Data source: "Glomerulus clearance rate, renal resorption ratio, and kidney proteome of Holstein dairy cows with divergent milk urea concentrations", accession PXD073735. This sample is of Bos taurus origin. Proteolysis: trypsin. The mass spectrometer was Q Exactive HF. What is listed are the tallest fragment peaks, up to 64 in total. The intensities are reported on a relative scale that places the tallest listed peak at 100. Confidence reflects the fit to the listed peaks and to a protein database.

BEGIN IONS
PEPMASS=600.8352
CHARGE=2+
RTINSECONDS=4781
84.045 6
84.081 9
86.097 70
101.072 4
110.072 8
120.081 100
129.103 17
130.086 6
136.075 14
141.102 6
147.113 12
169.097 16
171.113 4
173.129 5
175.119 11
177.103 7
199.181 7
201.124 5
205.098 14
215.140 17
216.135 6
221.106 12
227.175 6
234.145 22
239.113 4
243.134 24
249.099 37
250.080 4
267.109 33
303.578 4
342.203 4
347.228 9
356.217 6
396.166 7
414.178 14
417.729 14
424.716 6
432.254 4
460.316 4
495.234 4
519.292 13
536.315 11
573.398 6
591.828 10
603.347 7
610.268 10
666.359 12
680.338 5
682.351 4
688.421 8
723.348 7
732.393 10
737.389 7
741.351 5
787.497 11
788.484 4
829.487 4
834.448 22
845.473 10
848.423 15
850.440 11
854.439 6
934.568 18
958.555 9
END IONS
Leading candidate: EHFVDLLLSK
Probability: 0.99
Next best: none
PTMs: none | Precursor error: +0.7 ppm | Explained intensity: 62% | Bond coverage: 9 of 9 | Stretches of unproven order: none
Labelled peaks: 84.05 [immonium E-18]; 84.08 [immonium K-17]; 86.10 [immonium L/I]; 110.07 [immonium H]; 120.08 [immonium F]; 129.10 [y1-18]; 130.09 [y1-17]; 147.11 [y1]; 173.13 [internal-LS-28]; 199.18 [internal-LL-28]; 201.12 [internal-LS]; 216.14 [y2-18]; 227.18 [internal-LL]; 234.15 [y2]; 239.11 [a2]; 249.10 [b2-18]; 267.11 [b2]; 342.20 [internal-DLL]; 347.23 [y3]; 396.17 [b3-18]; 414.18 [b3]; 460.32 [y4]; 495.23 [b4-18]; 536.32 [y9^2]; 573.40 [y5]; 591.83 [precursor-18^2]; 610.27 [b5-18]; 688.42 [y6]; 723.35 [b6-18]; 741.35 [b6]; 787.50 [y7]; 854.44 [b7]; 934.57 [y8]